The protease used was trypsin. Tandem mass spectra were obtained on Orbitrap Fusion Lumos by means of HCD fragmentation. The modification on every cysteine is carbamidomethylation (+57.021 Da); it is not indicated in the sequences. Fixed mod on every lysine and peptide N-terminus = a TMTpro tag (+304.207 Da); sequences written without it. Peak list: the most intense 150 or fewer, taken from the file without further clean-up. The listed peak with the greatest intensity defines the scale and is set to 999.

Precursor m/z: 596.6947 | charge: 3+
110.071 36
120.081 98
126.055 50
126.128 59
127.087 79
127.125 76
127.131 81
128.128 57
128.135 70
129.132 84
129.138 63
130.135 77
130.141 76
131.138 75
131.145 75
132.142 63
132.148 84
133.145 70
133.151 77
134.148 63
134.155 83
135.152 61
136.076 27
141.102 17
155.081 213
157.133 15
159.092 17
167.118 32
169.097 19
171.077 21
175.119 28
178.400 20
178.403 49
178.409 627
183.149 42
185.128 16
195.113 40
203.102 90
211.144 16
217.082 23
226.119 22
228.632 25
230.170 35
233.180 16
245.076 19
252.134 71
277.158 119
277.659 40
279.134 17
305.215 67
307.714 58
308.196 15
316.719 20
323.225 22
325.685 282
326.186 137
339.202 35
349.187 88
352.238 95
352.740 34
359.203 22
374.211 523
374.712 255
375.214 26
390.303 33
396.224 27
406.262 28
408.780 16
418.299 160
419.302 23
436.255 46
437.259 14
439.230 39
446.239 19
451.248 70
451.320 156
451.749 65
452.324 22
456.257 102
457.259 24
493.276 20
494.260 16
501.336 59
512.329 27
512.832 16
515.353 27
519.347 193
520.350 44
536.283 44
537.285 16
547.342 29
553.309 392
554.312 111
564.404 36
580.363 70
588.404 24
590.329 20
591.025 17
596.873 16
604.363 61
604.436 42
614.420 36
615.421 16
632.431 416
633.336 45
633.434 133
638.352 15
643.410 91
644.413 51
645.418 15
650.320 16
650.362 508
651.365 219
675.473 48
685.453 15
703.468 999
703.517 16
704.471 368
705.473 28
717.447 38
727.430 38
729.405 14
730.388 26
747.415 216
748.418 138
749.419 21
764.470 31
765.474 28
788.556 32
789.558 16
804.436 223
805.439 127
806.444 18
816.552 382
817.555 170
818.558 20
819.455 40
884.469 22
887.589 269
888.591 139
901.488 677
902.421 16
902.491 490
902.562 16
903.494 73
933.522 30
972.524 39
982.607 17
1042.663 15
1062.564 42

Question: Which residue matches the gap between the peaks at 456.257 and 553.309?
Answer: The gap amounts to 97.052; the matching residue is proline (P) at residue mass 97.053.

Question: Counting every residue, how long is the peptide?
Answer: 15 residues in total.

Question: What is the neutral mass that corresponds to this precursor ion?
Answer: 1787.062 Da, calculated as (m/z − 1.00728) × 3.

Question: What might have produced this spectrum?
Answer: LTLALAPGPPPPPSR, probability 0.99

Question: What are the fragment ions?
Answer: tag reporter = 126.128; internal PG-CO = 127.087; tag reporter = 127.125; tag reporter = 127.131; tag reporter = 128.128; tag reporter = 128.135; tag reporter = 129.132; tag reporter = 129.138; tag reporter = 130.135; tag reporter = 130.141; tag reporter = 131.138; tag reporter = 131.145; tag reporter = 132.142; tag reporter = 132.148; tag reporter = 133.145; tag reporter = 133.151; tag reporter = 134.148; tag reporter = 134.155; tag reporter = 135.152; internal AP-CO = 141.102; internal PG = 155.081; internal LA-CO = 157.133; internal PP-CO = 167.118; internal AP = 169.097; y1 = 175.119; internal LA = 185.128; internal PP = 195.113; internal APG = 226.119; y4++ = 228.632; internal PGP = 252.134; y5++ = 277.158; y5++ isotope = 277.659; whole tag = 305.215; y6++ = 325.685; y6++ isotope = 326.186; internal LAPG = 339.202; internal PGPP = 349.187; y3 = 359.203; y7++ = 374.211; y7++ isotope = 374.712; y7++ 2nd isotope = 375.214; a1 = 390.303; b1 = 418.299; b1 isotope = 419.302; y4-NH3 = 439.230; internal PGPPP = 446.239; y9++ = 451.248; y9++ isotope = 451.749; y4 = 456.257; y4 isotope = 457.259; b2-H2O = 501.336; b2 = 519.347; b2 isotope = 520.350; y5-NH3 = 536.283; y5-NH3 isotope = 537.285; y5 = 553.309; y5 isotope = 554.312; p-NH3+++ = 591.025; a3 = 604.436; b3-H2O = 614.420; b3-H2O isotope = 615.421; b3 = 632.431; y6-NH3 = 633.336; b3 isotope = 633.434; y6 = 650.362; y6 isotope = 651.365; a4 = 675.473; b4-H2O = 685.453; b4 = 703.468; b4 isotope = 704.471; b4 2nd isotope = 705.473; y7-H2O = 729.405; y7-NH3 = 730.388; y7 = 747.415; y7 isotope = 748.418; y7 2nd isotope = 749.419; a5 = 788.556; a5 isotope = 789.558; y8 = 804.436; y8 isotope = 805.439; y8 2nd isotope = 806.444; b5 = 816.552; b5 isotope = 817.555; b5 2nd isotope = 818.558; y9-NH3 = 884.469; b6 = 887.589; b6 isotope = 888.591; y9 = 901.488; y9 isotope = 902.491; y9 2nd isotope = 903.494; y10 = 972.524

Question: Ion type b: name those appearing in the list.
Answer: b1, b2, b3, b4, b5 and b6.